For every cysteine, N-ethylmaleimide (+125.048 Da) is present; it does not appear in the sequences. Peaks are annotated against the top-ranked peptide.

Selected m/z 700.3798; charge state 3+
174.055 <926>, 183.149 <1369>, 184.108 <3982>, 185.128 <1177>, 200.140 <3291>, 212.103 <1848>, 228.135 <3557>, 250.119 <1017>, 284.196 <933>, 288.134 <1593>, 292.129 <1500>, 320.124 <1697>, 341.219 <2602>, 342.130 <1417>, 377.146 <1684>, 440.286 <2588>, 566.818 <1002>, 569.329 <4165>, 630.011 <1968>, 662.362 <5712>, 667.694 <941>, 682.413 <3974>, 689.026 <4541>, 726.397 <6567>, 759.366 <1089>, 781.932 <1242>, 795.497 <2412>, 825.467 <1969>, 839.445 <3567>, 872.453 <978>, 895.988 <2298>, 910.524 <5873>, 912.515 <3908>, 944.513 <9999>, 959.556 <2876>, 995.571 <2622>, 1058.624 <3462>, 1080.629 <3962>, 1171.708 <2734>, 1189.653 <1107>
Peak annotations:
726.40  y5
825.47  y6
995.57  y8
566.82  y9²⁺
1189.65  y10
781.93  y13²⁺
839.45  y14²⁺
895.99  y15²⁺
944.51  y16²⁺
630.01  y16³⁺
662.36  y17³⁺
212.10  b2
250.12  y3-NH3²⁺
912.52  y16-CH4SO²⁺
292.13  b3-NH3
184.11  a2
Leading candidate: NPPIDLM(ox)IGHGIVPICIR, almost certain
Elemental formula: C94H155N25O25S2
Monoisotopic mass: 2098.1067 Da
Precursor error: +5.2 ppm
Cleavages seen: 10 of 17
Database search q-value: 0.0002
Protein match: Importin subunit alpha (Pen, P52295)
Position in protein: 102-119
Residues whose order the peaks leave open: L6-I8, G11-I12, P14-R18

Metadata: Biological source: Drosophila melanogaster. The study asks how the E3 ubiquitin ligase Hakai contributes to the m6A mRNA methyltransferase complex in Drosophila S2R+ cells. Proteome analyses compared Hakai-depleted cells with lacZ dsRNA control cells using SILAC forward and reverse label swaps, and label-free proteomes were acquired for control knockdowns. The sample: strain: S2R+; material: cells; silac mix: Hakai knockdown (heavy) vs lacZ control knockdown (light), forward. Protein digestion was performed with trypsin. The instrument was Q Exactive Plus, and the fragmentation method was HCD.